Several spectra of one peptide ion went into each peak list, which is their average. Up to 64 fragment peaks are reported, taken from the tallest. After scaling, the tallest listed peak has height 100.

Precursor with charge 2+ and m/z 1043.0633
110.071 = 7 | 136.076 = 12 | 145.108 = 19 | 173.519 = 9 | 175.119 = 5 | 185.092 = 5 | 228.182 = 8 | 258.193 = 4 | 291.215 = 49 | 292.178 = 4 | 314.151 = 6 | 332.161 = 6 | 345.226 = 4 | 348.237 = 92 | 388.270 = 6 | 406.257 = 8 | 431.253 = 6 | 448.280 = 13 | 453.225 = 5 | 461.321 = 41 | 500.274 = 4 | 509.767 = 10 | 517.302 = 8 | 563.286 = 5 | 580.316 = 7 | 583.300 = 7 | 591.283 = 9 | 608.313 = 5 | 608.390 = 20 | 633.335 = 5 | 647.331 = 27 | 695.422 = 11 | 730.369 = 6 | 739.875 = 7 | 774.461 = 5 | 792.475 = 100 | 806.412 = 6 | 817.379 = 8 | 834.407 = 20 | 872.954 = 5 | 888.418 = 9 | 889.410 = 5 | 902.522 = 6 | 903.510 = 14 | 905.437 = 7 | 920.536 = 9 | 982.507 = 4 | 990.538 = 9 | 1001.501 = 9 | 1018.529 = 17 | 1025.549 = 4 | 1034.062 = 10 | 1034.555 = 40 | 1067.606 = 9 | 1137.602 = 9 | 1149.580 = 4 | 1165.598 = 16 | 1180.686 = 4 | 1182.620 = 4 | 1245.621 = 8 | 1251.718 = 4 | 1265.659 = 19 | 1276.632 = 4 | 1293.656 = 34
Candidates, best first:
1. [iTRAQ4plex]-FRC[Carbamidomethyl]PEALFQPSFLGK[iTRAQ4plex] (high)
Theoretical neutral mass: 2084.1121 Da
Intensity explained: 85%
From protein: Actin-1 (ACT1, Q8I4X0)
Species: Plasmodium falciparum
Matched peaks:
291.215	y(1)
348.237	y(2)
461.321	y(3)
608.390	y(4)
695.422	y(5)
792.475	y(6)
920.536	y(7)
1067.606	y(8)
1180.686	y(9)
1251.718	y(10)
292.178	b(1)
448.280	b(2)
608.313	b(3)
834.407	b(5)
905.437	b(6)
1018.529	b(7)
509.767	b(7) 2+
1165.598	b(8)
583.300	b(8) 2+
1293.656	b(9)
647.331	b(9) 2+
774.461	y(6)-H2O
902.522	y(7)-H2O
903.510	y(7)-NH3
431.253	b(2)-NH3
591.283	b(3)-NH3
817.379	b(5)-NH3
888.418	b(6)-NH3
1001.501	b(7)-NH3
1276.632	b(9)-NH3
730.369	b(11)-H2O 2+
580.316	a(3)
806.412	a(5)
990.538	a(7)
1137.602	a(8)
1265.659	a(9)
1034.062	precursor-H2O 2+
1034.555	precursor-NH3 2+
185.092	internal PS
314.151	internal PSF-H2O
332.161	internal PSF
145.108	intact tag
889.410	b(6)-NH3 iso1

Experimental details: Organism of origin: Plasmodium falciparum. Dissociation method: HCD.